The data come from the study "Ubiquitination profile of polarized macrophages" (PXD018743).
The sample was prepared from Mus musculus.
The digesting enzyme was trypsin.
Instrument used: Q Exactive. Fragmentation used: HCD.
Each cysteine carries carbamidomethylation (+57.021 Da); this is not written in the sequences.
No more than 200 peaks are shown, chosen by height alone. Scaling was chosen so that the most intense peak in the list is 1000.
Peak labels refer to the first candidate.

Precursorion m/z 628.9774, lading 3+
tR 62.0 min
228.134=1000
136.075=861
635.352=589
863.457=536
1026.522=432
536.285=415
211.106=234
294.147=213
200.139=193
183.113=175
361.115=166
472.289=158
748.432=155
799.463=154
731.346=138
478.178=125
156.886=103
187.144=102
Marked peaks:
m/z 294.147: y2 +M(ox)K
m/z 536.285: y3 +K(gg)
m/z 635.352: y4 +V
m/z 748.432: y5 +I
m/z 863.457: y6 +D
m/z 1026.522: y7 +Y
m/z 228.134: b2 +LN
m/z 472.289: y3-CH4SO
m/z 799.463: y6-CH4SO
m/z 211.106: b2-NH3
m/z 200.139: a2
m/z 361.115: MND internal
m/z 136.075: imm Y
Match: LNLSMNDAYDIVK(gg)M(ox)K [confident]
Elemental formula: C80H133N21O27S2 | Precursor mass error: -0.9 ppm | Share of listed intensity explained: 89% | Cleavages seen: 7 of 14 | Protein: Dual specificity protein phosphatase 6 (Dusp6, Q9DBB1) | Protein positions: 312-326 | Species: Mus musculus | Neutral mass: 1883.910 Da | Residues whose order the peaks leave open: L1-N2, L3-A8, M14-K15